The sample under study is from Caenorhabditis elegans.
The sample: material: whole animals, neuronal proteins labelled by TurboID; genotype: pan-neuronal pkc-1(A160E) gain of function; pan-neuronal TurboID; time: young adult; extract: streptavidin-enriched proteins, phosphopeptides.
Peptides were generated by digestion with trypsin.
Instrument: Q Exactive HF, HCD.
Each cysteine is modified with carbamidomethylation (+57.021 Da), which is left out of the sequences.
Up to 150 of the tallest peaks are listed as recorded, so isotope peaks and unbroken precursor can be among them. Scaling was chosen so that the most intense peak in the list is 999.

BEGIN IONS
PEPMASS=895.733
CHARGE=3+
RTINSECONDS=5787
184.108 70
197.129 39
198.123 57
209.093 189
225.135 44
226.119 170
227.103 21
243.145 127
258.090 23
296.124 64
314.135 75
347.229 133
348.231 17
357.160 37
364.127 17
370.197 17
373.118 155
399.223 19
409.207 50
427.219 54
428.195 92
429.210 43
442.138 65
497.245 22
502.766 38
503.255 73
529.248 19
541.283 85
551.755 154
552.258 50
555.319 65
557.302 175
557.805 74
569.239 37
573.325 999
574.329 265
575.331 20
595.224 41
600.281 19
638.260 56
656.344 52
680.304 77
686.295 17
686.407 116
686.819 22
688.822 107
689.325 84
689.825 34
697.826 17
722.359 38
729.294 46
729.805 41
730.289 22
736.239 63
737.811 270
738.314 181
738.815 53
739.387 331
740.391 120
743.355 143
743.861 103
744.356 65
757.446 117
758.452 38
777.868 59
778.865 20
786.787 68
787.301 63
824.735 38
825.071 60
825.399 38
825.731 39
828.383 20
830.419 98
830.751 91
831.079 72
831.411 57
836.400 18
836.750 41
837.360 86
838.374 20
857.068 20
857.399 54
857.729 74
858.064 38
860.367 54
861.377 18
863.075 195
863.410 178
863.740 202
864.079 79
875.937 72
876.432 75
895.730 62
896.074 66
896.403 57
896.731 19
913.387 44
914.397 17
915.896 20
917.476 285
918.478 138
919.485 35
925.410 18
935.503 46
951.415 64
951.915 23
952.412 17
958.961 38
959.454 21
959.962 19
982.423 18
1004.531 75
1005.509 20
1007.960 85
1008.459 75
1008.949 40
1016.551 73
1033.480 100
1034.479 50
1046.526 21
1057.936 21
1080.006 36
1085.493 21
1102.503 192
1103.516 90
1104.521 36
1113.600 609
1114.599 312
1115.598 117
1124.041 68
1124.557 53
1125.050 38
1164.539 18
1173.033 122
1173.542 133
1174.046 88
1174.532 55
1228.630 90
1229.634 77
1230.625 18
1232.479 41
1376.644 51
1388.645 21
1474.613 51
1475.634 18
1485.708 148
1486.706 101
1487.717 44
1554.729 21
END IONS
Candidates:
  NKGEART(ph)PVS(ph)PCDPVCAIPESIK [99%]
Elemental formula: C106H179N31O42P2S2
Monoisotopic mass: 2684.1741 Da
Bonds covered: 15 of 22
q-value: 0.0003
Protein: Kinesin-like protein unc-104 (unc-104, P23678)
Species: Caenorhabditis elegans
Stretches of unproven order: N1-K2, G3-E4, A5-R6, P8-V9, P19-E20, S21-K23
Fragment assignments:
347.229  y3
573.325  y5
686.407  y6
757.446  y7
917.476  y8
1016.551  y9
1113.600  y10
557.302  y10(2+)
1228.630  y11
1388.645  y12
1485.708  y13
743.355  y13(2+)
243.145  b2
429.210  b4
656.344  b6
837.360  b7
1033.480  b9
729.294  b12(2+)
555.319  y5-18
1554.729  y14-98
777.868  y14-98(2+)
875.937  y16-98(2+)
1080.006  y19-98(2+)
1173.033  y21-98(2+)
225.135  b2-18
226.119  b2-17
739.387  b7-98
370.197  b7-98(2+)
935.503  b9-98
1102.503  b10-98
551.755  b10-98(2+)
600.281  b11-98(2+)
680.304  b12-98(2+)
1474.613  b13-98
737.811  b13-98(2+)
915.896  b16-98(2+)
951.415  b17-98(2+)
1007.960  b18-98(2+)
863.075  parent-98(3+)
895.730  parent(3+)
197.129  PV internal
209.093  PE-18 internal
227.103  PE internal
258.090  PC internal
296.124  PES-18 internal
314.135  PES internal
357.160  PVC internal
364.127  PVS(ph) internal
373.118  PCD internal
427.219  IPES internal
428.195  PVCA internal
541.283  PVCAI internal
569.239  PCDPV internal
736.239  PVS(ph)PCD internal
348.231  y3 13C
552.258  b10-98(2+) 13C
557.805  y10(2+) 13C
574.329  y5 13C
575.331  y5 13C2
738.314  b13-98(2+) 13C
738.815  b13-98(2+) 13C2
740.391  b7-98 13C
743.861  y13(2+) 13C
758.452  y7 13C
863.410  parent-98(3+) 13C
863.740  parent-98(3+) 13C2
864.079  parent-98(3+) 13C3
876.432  y16-98(2+) 13C
918.478  y8 13C
919.485  y8 13C2
951.915  b17-98(2+) 13C
952.412  b17-98(2+) 13C2
1008.459  b18-98(2+) 13C
1034.479  b9 13C
1103.516  b10-98 13C
1104.521  b10-98 13C2
1114.599  y10 13C
1115.598  y10 13C2
1173.542  y21-98(2+) 13C
1174.046  y21-98(2+) 13C2
1229.634  y11 13C
1486.706  y13 13C
1487.717  y13 13C2